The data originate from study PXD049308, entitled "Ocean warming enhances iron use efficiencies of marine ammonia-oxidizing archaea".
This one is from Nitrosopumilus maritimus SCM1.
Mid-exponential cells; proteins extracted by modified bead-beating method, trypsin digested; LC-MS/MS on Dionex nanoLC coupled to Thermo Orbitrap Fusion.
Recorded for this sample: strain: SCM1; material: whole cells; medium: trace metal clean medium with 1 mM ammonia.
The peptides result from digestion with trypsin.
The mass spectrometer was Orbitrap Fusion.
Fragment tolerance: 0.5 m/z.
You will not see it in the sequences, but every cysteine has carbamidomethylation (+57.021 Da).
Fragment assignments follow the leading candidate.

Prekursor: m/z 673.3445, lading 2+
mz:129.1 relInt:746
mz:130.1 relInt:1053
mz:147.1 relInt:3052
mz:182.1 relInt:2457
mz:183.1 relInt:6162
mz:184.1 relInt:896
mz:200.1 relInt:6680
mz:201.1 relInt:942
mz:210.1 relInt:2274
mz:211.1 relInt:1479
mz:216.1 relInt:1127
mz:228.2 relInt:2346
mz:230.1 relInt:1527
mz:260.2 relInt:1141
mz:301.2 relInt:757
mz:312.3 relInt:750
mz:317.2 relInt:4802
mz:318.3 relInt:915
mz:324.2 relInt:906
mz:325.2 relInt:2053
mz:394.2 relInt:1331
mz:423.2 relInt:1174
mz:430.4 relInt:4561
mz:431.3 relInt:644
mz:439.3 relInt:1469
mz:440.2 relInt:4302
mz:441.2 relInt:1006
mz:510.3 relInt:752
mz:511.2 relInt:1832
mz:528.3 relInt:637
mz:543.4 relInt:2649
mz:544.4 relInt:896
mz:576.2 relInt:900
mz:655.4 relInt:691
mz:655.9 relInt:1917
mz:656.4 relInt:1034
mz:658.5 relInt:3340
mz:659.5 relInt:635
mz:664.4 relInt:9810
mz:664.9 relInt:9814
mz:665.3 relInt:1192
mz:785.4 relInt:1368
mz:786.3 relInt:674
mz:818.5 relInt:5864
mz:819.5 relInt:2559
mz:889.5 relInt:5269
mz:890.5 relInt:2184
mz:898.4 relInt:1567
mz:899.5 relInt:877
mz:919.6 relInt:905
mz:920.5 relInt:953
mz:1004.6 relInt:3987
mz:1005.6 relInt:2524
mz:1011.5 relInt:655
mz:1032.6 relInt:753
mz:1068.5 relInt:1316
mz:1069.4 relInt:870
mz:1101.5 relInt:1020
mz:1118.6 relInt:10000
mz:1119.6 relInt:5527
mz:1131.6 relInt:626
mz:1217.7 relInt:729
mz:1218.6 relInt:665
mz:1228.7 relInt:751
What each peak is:
147.1 y1
260.2 y2
317.2 y3
430.4 y4
543.4 y5
658.5 y6
818.5 y7
889.5 y8
1004.6 y9
1118.6 y10
1217.7 y11
228.2 b2
528.3 b5
129.1 y1-H2O
130.1 y1-NH3
1101.5 y10-NH3
210.1 b2-H2O
324.2 b3-H2O
325.2 b3-NH3
439.3 b4-H2O
440.2 b4-NH3
510.3 b5-H2O
511.2 b5-NH3
785.4 b7-H2O
898.4 b8-H2O
1011.5 b9-H2O
1068.5 b10-H2O
200.1 a2
664.4 parent-H2O(2+)
431.3 y4+i
441.2 b4-NH3+i
544.4 y5+i
659.5 y6+i
819.5 y7+i
890.5 y8+i
899.5 b8-H2O+i
1005.6 y9+i
1069.4 b10-H2O+i
1119.6 y10+i
1218.6 y11+i
Assignment: QVNDACDILGIK
Match confidence: firm
Modifications: only the fixed ones; Molecular formula: C56H96N16O20S; Theoretical neutral mass: 1344.6708 Da; Error: +2.7 ppm; Matched intensity: 72%; Backbone bonds with an ion: 11 of 11; Protein: Glutamate dehydrogenase (Nmar_1312, A9A2G9); Residues: 13-24; Measured neutral mass: 1344.674 Da